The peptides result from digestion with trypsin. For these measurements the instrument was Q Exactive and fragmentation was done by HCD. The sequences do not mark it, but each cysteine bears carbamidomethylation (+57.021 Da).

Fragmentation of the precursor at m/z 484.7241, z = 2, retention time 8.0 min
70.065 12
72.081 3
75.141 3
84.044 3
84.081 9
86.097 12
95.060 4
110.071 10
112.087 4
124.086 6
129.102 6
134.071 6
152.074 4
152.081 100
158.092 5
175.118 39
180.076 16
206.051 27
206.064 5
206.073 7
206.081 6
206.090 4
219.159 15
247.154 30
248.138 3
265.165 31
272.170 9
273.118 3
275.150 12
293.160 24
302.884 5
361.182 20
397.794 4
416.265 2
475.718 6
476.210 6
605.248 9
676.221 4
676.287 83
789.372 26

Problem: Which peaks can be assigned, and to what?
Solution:
* 175.118 = y1
* 361.182 = y3
* 476.210 = y4
* 605.248 = y5
* 676.287 = y6
* 789.372 = y7
* 180.076 = b1
* 293.160 = b2
* 158.092 = y1-NH3
* 273.118 = y2-NH3
* 275.150 = b2-H2O
* 152.081 = a1
* 265.165 = a2
* 475.718 = p-H2O++
* 84.044 = imm E-H2O
* 86.097 = imm L/I
* 110.071 = imm H
* 112.087 = imm R-NH3

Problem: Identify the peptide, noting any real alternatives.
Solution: (ac)-HIAEDADR
Conf.: 90%
Competing matches: none found

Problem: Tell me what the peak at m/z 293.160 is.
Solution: The annotation at m/z 293.160 is b2, which stands for the first 2 residues (HI), charge 1+.

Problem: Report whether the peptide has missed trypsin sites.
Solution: Missed cleavages: none.

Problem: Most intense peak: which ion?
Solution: m/z 152.081: a1, the first residue (H), charge 1+, minus CO.

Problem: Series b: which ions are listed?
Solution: b1 and b2.